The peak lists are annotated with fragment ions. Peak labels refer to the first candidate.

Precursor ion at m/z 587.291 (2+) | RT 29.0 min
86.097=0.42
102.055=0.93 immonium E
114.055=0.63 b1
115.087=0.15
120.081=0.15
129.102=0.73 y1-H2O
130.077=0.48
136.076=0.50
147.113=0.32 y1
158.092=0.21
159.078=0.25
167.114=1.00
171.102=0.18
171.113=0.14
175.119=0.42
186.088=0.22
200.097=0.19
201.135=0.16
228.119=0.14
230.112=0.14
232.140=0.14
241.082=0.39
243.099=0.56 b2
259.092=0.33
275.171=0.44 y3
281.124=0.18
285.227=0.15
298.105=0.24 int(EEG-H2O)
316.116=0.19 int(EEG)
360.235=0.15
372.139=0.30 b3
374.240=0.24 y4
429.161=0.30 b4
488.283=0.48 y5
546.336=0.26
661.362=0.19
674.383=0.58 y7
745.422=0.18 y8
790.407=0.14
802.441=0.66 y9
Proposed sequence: [Acetyl]-AEEGASVNVGAK 0.99
Modified residues: acetylation on the N-terminus
Molecular formula: C48H80N14O20
Monoisotopic mass: 1172.5673 Da
Intensity explained: 50%
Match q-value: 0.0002
Neutral mass: 1172.567 Da
Order taken from the database: S6-V7, G10-A11

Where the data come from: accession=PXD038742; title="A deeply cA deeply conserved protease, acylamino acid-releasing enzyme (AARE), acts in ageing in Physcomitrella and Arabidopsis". Sample conditions: organism: Physcomitrella patens. The sample was digested using trypsin. These spectra were measured on Q Exactive.